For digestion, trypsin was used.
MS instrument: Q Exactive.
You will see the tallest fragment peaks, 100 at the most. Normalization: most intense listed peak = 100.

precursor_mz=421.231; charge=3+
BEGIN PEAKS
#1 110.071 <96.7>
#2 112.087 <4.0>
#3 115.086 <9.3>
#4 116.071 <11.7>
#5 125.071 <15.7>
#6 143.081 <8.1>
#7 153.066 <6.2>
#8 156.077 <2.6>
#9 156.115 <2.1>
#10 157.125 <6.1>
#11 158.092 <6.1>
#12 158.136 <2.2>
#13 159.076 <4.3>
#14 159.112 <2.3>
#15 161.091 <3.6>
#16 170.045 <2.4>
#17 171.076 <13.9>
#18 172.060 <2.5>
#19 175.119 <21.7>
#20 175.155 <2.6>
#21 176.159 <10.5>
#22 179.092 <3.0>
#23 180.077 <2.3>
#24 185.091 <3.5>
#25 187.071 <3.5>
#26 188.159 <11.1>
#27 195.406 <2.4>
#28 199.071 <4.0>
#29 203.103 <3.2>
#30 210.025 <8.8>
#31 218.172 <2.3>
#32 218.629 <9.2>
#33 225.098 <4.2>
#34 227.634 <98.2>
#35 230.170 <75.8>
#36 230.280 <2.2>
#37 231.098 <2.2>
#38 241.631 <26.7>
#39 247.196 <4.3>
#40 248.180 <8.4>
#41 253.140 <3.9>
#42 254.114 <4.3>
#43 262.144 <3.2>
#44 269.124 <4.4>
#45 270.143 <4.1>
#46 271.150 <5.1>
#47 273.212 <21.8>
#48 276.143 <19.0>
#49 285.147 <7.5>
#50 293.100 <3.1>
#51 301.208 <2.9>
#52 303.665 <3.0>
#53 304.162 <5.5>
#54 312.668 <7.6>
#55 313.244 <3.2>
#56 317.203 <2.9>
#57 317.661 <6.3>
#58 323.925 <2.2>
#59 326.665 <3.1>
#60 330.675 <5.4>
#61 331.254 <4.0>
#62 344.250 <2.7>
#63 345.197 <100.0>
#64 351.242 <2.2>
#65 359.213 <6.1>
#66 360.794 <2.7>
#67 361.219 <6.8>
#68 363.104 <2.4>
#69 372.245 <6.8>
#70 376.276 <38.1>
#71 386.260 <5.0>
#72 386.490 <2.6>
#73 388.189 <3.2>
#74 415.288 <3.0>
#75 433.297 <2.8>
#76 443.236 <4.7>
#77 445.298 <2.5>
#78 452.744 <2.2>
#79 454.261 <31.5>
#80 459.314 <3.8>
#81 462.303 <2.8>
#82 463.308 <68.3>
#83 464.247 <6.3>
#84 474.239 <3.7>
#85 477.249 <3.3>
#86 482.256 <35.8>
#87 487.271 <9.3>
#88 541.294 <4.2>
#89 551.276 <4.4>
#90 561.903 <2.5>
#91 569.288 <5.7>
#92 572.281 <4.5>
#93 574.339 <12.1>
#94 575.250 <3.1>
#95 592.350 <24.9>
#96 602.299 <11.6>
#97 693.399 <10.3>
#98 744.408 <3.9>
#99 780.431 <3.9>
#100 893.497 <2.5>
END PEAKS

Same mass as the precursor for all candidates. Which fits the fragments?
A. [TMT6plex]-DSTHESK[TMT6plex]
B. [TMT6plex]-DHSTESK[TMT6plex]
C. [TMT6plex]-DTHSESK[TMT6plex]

B, namely [TMT6plex]-DHSTESK[TMT6plex].

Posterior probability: 0.99
Marked peaks:
- imm H, 110.071
- int TE-CO, 203.103
- int HS, 225.098
- tag ion, 230.170
- int TE, 231.098
- b2++, 241.631
- b3-H2O++, 276.143
- b3++, 285.147
- a1, 317.203
- b4-H2O++, 326.665
- b1, 345.197
- y1, 376.276
- y2-H2O, 445.298
- a2, 454.261
- y2, 463.308
- b2-H2O, 464.247
- b2, 482.256
- a3, 541.294
- b3-H2O, 551.276
- b3, 569.288
- y3-H2O, 574.339
- y3, 592.350
- y4, 693.399
- y5, 780.431